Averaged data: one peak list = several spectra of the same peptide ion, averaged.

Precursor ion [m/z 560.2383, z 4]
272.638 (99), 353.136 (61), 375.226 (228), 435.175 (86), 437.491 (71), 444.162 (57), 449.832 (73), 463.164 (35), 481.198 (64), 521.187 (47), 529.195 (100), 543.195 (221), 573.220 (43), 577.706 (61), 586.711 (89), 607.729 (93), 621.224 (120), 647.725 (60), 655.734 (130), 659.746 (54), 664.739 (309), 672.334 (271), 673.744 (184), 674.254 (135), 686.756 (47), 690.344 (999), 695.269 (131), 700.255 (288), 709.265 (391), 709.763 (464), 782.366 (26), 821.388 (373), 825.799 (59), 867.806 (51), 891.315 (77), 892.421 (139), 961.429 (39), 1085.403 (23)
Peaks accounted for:
y3+ +VTR 375.23
y5+ +EW 690.34
y6+ +M 821.39
y7+ +A 892.42
b9+ 891.32
b11+ +GH 1085.40
b11++ 543.20
b12++ +S 586.71
b14++ +SS 673.74
b15++ +A 709.27
y4-NH3++ 272.64
y5-H2O+ 672.33
y8-H2O+ 961.43
b5-NH3+ 463.16
b12-H2O++ 577.71
b13-H2O++ 621.22
b14-H2O++ 664.74
b15-H2O++ 700.26
b14++ isotope 674.25
b15++ isotope 709.76
Interpretation: GGNNHGC[Carbamidomethyl]HGGHSSSAMEWVTR, probability 0.90
Calculated monoisotopic mass: 2236.9239 Da
Bond coverage: 7 of 20

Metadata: Source organism: Zea mays. Fragmentation used: CID.